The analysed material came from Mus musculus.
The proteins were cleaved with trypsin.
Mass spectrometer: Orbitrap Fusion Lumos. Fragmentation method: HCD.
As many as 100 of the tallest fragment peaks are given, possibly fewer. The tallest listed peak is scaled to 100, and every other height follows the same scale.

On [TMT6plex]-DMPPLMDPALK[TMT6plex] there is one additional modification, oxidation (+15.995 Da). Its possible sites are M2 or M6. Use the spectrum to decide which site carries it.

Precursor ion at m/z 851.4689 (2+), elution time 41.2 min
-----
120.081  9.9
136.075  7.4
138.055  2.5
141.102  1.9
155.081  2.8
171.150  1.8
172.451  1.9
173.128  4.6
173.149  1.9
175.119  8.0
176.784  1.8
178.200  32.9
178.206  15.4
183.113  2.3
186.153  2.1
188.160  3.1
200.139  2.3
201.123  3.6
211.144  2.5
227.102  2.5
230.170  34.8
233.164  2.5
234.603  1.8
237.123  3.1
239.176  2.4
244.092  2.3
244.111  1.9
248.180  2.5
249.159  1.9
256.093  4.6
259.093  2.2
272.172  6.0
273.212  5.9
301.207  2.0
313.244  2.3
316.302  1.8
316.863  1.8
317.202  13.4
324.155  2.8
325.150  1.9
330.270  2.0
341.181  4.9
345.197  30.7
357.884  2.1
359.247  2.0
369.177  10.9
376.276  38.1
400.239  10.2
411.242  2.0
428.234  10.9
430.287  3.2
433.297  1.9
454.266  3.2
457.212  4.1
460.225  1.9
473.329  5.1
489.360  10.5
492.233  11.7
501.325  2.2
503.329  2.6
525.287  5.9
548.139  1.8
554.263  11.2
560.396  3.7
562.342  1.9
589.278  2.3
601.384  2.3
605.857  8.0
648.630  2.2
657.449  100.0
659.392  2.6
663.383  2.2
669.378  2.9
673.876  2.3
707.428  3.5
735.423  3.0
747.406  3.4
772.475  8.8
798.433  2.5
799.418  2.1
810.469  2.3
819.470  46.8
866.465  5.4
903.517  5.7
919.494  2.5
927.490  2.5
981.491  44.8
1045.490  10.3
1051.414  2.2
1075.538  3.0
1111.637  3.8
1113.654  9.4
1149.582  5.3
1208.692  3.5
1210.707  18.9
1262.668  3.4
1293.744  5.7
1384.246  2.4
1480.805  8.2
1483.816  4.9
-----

The site of modification is M2; the peptide is [TMT6plex]-DM[Oxidation]PPLMDPALK[TMT6plex]. On the basis of b2 at 492.233, y8 at 1113.654 and y9 at 1210.707, the site that fits is M2, not M6.

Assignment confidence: very high, 99%
Annotation: 657.449 -> y4, 819.470 -> precursor-64^2, 981.491 -> b7-64, 376.276 -> y1, 230.170 -> whole tag, 345.197 -> b1, 1210.707 -> y9, 317.202 -> a1, 492.233 -> b2, 554.263 -> int(PPLMD), 428.234 -> b2-64, 489.360 -> y2, 1045.490 -> b7, 1113.654 -> y8, 772.475 -> y5, 605.857 -> y9^2, 525.287 -> b3-64, 1293.744 -> y10-64, 903.517 -> y6, 866.465 -> b6-64, 1149.582 -> b9-64, 457.212 -> int(PLMD), 560.396 -> y3, 1262.668 -> b10-64, 735.423 -> b5-64, 799.418 -> b5, 359.247 -> y1-17